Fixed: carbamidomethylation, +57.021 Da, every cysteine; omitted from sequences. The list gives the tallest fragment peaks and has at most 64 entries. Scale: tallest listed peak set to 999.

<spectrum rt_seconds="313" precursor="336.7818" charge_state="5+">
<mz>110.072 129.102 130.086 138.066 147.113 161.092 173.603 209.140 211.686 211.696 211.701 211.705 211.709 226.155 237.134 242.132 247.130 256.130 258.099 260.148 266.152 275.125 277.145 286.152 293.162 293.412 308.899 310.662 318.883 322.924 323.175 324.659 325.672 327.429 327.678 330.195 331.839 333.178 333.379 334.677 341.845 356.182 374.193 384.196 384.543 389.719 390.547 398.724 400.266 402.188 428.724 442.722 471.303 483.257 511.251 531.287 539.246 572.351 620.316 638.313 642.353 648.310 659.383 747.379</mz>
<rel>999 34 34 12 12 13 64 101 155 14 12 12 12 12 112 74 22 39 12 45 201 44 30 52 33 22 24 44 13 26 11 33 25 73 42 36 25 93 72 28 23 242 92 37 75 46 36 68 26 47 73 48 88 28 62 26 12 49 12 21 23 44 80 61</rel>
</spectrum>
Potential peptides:
1) HVHHHVHHSTARPK (confidence 99%)
Modified residues: none | Formula: C73H110N30O17 | Error: +3.6 ppm | Matched intensity: 71% | From protein: Axin-1 (AXIN1, O15169) | Protein's organism: Homo sapiens | Precursor neutral mass: 1678.873 Da | Residues whose order the peaks leave open: H1-V2, R12-P13
Marked peaks:
mz,ion
147.11,y1
400.27,y3
471.30,y4
572.35,y5
659.38,y6
330.20,y6++
398.72,y7++
266.15,y7+++
390.55,y10+++
237.13,b2
374.19,b3
511.25,b4
256.13,b4++
648.31,b5
324.66,b5++
747.38,b6
442.72,b7++
129.10,y1-H2O
130.09,y1-NH3
226.16,y2-H2O
642.35,y6-NH3
389.72,y7-H2O++
356.18,b3-H2O
209.14,a2
483.26,a4
620.32,a5
333.18,p-H2O^5
247.13,int(HH-CO)
275.13,int(HH)
110.07,H immonium
333.38,p-H2O^5 isotope

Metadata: Derived from Homo sapiens. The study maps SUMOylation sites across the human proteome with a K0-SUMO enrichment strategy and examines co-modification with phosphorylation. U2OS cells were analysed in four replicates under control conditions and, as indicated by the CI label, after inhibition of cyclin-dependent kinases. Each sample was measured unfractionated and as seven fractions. Proteolysis was carried out with trypsin. The peptide ions were fragmented by HCD.